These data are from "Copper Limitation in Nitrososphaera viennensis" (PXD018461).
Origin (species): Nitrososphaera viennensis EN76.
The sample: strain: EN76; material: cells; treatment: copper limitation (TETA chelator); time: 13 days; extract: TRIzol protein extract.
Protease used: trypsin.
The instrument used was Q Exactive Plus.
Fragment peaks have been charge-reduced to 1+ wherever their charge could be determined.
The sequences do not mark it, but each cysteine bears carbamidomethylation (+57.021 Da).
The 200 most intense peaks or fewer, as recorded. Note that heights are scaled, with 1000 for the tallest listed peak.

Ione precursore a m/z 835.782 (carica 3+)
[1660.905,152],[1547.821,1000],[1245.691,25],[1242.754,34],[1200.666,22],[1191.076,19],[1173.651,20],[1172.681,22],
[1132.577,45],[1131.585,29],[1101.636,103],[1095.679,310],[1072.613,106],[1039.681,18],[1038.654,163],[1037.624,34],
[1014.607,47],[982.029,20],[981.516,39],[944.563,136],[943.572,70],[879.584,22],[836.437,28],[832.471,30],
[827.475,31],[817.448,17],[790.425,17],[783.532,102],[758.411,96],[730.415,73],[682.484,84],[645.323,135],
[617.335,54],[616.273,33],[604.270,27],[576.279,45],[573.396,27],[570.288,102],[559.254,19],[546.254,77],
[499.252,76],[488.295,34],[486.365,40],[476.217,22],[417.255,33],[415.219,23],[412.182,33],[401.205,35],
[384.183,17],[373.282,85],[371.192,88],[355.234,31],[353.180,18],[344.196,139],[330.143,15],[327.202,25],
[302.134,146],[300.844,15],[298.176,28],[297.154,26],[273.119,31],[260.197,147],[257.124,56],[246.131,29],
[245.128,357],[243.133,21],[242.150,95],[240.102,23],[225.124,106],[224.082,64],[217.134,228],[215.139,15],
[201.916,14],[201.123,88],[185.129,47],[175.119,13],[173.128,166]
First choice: SLPFVSDVIPSYQGAITLEAGGRK (secure)
PTMs: none
Elemental formula: C113H181N29O35
Matched intensity: 47%
Protein match: ABC efflux transporter, FtsX-domain permease protein (NVIE_028560, A0A060HPR4)
Taxon: Nitrososphaera viennensis
Observed mass: 2504.324 Da
Assignments: 173.13 a2, 201.12 b2, 242.15 int GAI, 257.12 int QGA, 298.18 b3, 302.13 int VSD, 344.20 int PFV, 371.19 int LEAG, 401.21 int VSDV, 415.22 int SDVI, 417.26 y4, 476.22 int PSYQ, 488.30 y5, 546.25 int PFVSD, 604.27 int PSYQGA, 617.34 y6, 645.32 int PFVSDV, 730.42 y7, 944.56 y9, 981.52 y19²⁺, 1072.61 y11, 1200.67 y12, 1547.82 y15, 1660.91 y16